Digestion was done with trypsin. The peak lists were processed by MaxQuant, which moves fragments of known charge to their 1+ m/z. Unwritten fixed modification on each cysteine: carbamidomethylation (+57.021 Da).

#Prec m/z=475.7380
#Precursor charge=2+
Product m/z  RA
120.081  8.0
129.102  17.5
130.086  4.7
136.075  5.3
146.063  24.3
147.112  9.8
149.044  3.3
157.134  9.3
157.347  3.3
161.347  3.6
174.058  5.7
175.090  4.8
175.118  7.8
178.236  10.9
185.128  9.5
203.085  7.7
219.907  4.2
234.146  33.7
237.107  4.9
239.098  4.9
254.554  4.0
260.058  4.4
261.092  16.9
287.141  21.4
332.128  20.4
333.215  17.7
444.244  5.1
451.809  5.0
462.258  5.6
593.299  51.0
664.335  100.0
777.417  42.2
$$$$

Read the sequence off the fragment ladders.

Precursor (2+) at m/z 475.7380: neutral mass 949.461 Da.

Here is the y series, read from the C-terminus and starting from water plus a proton (19.018):
y1 147.112: +128.094 = K
y2 234.146: +87.034 = S
y3 333.215: +99.069 = V
y4 462.258: +129.043 = E
y5 593.299: +131.041 = M
y6 664.335: +71.036 = A
y7 777.417: +113.082 = L/I
Interval from the last y ion to the full peptide (MH+): 173.05 = M with the terminal +42.01

With a proton (1.007) as the starting point, the b ladder from the N-terminus reads:
b1 174.058: +173.051 = M with the terminal +42.01
b2 287.141: +113.083 = L/I

Spectrum assigned to (ac)-MLAMEVSK (calc. 949.461 Da). The ladders do not distinguish L from I.

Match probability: 0.99
Peaks accounted for: y1 (147.112), y2 (234.146), y3 (333.215), y4 (462.258), y5 (593.299), y6 (664.335), y7 (777.417), b1 (174.058), b2 (287.141), y1-18 (129.102), y1-17 (130.086), y4-18 (444.244), a1 (146.063), int. LA-28 (157.134), int. AM-28 (175.090), int. LA (185.128), int. AM (203.085), int. ME (261.092), int. AME (332.128)